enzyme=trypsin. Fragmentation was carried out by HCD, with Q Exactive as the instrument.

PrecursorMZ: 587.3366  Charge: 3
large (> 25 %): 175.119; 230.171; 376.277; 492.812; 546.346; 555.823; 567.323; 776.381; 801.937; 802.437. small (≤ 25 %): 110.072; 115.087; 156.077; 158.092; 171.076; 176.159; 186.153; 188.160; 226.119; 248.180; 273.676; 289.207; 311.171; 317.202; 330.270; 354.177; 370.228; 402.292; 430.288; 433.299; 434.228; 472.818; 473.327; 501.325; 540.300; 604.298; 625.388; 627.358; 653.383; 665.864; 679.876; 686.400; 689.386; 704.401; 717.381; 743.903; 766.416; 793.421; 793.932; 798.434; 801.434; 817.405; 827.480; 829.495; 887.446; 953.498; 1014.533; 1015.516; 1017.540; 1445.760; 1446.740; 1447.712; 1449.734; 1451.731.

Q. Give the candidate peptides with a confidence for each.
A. [TMT6plex]-SIAC[Carbamidomethyl]DK[TMT6plex]PQQVR, firm

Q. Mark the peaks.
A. {"175.119": "y1", "627.358": "y5", "492.812": "y6^2", "665.864": "y9^2", "317.202": "b1", "430.288": "b2", "501.325": "b3", "776.381": "b5", "567.323": "b6^2", "679.876": "b8^2", "743.903": "b9^2", "158.092": "y1-NH3", "289.207": "a1", "402.292": "a2", "473.327": "a3", "354.177": "internal PQQ", "230.171": "whole tag"}

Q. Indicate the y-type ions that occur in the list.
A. y1, y5, y6 and y9.

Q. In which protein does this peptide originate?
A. Collagen alpha-2(VI) chain (COL6A2, P12110), residues 774 to 784.

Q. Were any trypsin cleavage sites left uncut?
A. None.

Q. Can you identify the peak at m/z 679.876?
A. The peak at m/z 679.876 is the ion b8^2, which here means the first 8 residues (SIACDKPQ), charge 2+.